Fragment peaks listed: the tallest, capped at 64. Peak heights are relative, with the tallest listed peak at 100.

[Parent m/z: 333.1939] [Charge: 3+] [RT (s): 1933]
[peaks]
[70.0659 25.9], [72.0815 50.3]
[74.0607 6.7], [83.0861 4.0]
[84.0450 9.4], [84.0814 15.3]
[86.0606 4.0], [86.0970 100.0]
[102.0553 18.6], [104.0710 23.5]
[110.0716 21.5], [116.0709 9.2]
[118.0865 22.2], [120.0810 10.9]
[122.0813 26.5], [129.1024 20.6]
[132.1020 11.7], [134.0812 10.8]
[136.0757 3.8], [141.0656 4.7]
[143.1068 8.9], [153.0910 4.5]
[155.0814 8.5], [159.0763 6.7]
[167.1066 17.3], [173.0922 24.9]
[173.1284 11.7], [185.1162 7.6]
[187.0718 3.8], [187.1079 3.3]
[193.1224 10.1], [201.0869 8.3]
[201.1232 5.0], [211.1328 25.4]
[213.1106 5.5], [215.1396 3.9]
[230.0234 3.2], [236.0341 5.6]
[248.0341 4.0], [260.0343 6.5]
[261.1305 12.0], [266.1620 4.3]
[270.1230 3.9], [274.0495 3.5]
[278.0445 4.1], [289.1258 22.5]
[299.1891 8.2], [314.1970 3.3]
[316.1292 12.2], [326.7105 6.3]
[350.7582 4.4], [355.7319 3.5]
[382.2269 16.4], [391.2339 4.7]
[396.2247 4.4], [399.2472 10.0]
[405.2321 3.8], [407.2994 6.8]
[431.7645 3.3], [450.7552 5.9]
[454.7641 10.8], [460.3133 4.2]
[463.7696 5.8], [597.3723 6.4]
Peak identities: 118.0865 = y1 +V; 460.3133 = y4 +KTI; 597.3723 = y5 +H; 299.1891 = y5^2; 355.7319 = y6^2 +L; 399.2472 = y7^2 +S; 463.7696 = y8^2 +E; 201.0869 = b2 +AE; 454.7641 = y8-H2O^2; 173.0922 = a2; 72.0815 = imm V; 74.0607 = imm T; 84.0450 = imm E-H2O; 84.0814 = imm K-NH3; 86.0970 = imm L/I; 102.0553 = imm E; 110.0716 = imm H
First choice: AESLHKTIV
Assignment confidence: 0.99
Modifications: none
Molecular formula: C44H76N12O14
Share of listed intensity explained: 44%
Cleavages seen: 6 of 8
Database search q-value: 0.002
Protein match: Neurofibromin (NF1, P21359)
Neutral mass: 996.560 Da
Order not shown by the fragments: K6-I8

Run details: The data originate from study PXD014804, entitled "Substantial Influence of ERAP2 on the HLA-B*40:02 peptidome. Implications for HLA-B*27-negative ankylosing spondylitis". Sample from Homo sapiens. Recorded for this sample: strain: HMy2.C1R transfected with HLA-B*40:02; material: B lymphoblastoid cells; extract: HLA class I-bound peptides (W6/32 immunoaffinity, acid elution). Measurement was carried out with no protease digestion. The instrument was Q Exactive, and the fragmentation method was HCD.